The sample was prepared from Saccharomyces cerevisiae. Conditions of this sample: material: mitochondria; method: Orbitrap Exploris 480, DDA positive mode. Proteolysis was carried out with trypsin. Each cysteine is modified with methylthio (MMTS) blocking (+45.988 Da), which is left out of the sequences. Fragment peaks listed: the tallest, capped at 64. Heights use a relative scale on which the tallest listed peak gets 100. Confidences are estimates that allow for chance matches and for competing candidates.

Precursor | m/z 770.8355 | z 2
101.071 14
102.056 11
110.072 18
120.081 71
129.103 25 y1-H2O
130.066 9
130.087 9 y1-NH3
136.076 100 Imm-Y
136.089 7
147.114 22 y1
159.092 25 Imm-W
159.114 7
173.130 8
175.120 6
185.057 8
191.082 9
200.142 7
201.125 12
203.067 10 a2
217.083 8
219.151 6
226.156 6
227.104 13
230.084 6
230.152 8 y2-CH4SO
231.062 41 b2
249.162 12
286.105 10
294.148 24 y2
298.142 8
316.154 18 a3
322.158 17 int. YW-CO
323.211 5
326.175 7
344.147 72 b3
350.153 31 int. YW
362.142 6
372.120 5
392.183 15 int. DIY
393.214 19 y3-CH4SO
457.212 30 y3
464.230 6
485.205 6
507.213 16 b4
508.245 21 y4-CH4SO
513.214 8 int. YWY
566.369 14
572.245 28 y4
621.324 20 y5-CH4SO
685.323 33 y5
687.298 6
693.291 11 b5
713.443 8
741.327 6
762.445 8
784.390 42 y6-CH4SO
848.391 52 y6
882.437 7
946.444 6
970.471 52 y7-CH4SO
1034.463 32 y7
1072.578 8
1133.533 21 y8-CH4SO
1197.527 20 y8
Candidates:
- DDIYWYLDYM(+15.99)K (0.99)
Calculated monoisotopic mass: 1539.6592 Da
Error: -1.8 ppm
Bond coverage: 9 of 10
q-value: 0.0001
Taxon: Saccharomyces cerevisiae
Residues whose order the peaks leave open: none